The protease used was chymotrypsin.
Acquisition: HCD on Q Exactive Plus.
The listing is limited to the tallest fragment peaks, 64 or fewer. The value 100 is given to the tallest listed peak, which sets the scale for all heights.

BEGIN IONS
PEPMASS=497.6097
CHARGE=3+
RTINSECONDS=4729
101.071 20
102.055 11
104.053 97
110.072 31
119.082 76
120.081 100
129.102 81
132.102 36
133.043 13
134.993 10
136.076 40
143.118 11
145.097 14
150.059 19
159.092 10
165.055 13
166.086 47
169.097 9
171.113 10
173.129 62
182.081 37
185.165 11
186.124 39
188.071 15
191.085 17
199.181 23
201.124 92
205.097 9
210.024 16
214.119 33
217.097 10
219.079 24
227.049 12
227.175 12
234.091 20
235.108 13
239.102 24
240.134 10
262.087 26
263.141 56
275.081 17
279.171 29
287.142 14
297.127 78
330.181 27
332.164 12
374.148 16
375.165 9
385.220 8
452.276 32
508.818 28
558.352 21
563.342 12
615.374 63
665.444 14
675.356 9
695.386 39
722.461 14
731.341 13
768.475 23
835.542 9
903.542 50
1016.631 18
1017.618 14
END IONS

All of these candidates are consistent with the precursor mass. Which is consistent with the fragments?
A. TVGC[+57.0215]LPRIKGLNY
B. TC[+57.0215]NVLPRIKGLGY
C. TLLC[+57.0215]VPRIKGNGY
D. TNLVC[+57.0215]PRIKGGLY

Which one? B, TC[+57.0215]NVLPRIKGLGY.

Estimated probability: 99%
Interpreted peaks: 133.04 C(cam) immonium | 136.08 Y immonium | 182.08 y1 | 234.09 a2 | 239.10 y2 | 262.09 b2 | 374.15 internal-C[+57.0215]NV | 452.28 y8^2 | 508.82 y9^2 | 558.35 y10^2 | 615.37 y11^2 | 665.44 internal-PRIKGL | 695.39 y12^2 | 903.54 y8 | 1016.63 y9